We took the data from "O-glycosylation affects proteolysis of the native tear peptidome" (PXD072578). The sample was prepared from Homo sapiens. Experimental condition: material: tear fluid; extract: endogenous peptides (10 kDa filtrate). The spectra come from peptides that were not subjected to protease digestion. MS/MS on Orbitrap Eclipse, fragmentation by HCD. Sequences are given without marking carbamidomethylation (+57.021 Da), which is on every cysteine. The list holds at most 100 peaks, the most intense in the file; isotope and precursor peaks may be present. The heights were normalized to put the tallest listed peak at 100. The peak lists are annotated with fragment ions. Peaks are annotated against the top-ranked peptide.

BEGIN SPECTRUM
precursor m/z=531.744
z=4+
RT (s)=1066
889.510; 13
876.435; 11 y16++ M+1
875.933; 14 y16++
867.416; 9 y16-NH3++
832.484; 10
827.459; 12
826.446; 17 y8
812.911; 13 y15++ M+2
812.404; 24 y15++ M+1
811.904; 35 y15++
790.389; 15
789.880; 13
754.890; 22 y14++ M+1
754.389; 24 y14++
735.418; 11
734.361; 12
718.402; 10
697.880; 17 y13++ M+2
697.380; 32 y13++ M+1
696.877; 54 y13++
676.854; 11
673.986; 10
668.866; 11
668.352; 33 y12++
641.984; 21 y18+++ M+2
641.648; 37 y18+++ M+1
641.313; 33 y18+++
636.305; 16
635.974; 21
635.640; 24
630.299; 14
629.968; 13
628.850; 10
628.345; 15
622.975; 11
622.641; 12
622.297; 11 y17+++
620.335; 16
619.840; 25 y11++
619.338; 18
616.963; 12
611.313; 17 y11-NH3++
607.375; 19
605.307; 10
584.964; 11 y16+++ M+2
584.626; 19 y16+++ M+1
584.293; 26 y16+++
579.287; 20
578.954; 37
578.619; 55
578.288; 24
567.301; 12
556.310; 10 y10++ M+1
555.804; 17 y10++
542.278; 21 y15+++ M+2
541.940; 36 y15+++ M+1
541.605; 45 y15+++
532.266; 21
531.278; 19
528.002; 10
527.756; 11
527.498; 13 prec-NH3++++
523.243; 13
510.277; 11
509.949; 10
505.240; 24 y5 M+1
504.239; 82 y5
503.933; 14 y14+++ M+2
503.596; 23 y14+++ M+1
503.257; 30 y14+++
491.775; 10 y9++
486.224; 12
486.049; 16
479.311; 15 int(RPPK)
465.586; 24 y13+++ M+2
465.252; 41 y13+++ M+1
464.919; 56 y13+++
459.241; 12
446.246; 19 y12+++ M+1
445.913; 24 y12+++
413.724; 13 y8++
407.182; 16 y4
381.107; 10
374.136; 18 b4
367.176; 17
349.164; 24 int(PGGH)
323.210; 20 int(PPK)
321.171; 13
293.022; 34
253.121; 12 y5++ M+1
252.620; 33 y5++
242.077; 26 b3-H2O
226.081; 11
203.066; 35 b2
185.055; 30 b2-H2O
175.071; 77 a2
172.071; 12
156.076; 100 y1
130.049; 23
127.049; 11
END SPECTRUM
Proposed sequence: DSGNQDDGPQQRPPKPGGHH
Confidence in the match: 99%
PTMs: none | Monoisotopic mass: 2122.9529 Da | Matched intensity: 65% | Cleavages seen: 14 of 19 | Source protein: Proline-rich protein 4 (PRR4, Q16378) | Measured neutral mass: 2122.947 Da | Residues whose order the peaks leave open: D1-S2, P13-K15, G17-H19